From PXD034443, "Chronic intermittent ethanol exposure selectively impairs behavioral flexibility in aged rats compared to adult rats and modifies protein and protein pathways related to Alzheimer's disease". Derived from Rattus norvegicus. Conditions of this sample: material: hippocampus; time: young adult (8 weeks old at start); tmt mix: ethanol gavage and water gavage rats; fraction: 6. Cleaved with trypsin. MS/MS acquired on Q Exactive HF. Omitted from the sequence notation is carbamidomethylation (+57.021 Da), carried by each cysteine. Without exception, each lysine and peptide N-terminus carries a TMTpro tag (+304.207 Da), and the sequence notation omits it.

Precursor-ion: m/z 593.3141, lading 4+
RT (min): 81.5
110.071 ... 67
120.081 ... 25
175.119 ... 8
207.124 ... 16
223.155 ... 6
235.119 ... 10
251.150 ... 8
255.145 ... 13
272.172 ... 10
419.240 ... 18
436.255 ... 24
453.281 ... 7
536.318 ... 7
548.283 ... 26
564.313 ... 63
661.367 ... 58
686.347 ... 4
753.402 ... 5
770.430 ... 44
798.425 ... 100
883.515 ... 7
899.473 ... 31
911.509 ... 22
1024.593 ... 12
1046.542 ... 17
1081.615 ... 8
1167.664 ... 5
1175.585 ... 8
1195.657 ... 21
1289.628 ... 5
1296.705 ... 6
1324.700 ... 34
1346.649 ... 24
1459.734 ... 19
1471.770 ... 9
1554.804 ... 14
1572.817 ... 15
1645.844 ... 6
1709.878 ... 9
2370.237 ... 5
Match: MQPHLLGNEFTHLEFPR
Est. probability: 0.99
Molecular formula: C102[13C]7H165N27[15N]2O28S; Backbone bonds with an ion: 16 of 16; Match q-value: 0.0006; Measured neutral mass: 2369.227 Da; Peptide ends: one end was not made by the enzyme; Order taken from the database: none
Assigned peaks: {"175.119": "y1", "272.172": "y2", "419.240": "y3", "548.283": "y4", "899.473": "y7", "1046.542": "y8", "1175.585": "y9", "1289.628": "y10", "1346.649": "y11", "1459.734": "y12", "436.255": "b1", "564.313": "b2", "661.367": "b3", "798.425": "b4", "911.509": "b5", "1024.593": "b6", "1081.615": "b7", "1195.657": "b8", "1324.700": "b9", "1471.770": "b10", "1572.817": "b11", "1709.878": "b12", "255.145": "y2-NH3", "1554.804": "b11-H2O", "536.318": "a2", "770.430": "a4", "883.515": "a5", "1167.664": "a8", "1296.705": "a9", "2370.237": "prec", "207.124": "int(PH-CO)", "223.155": "int(HL-CO)", "235.119": "int(PH)", "251.150": "int(HL)", "110.071": "imm H", "120.081": "imm F"}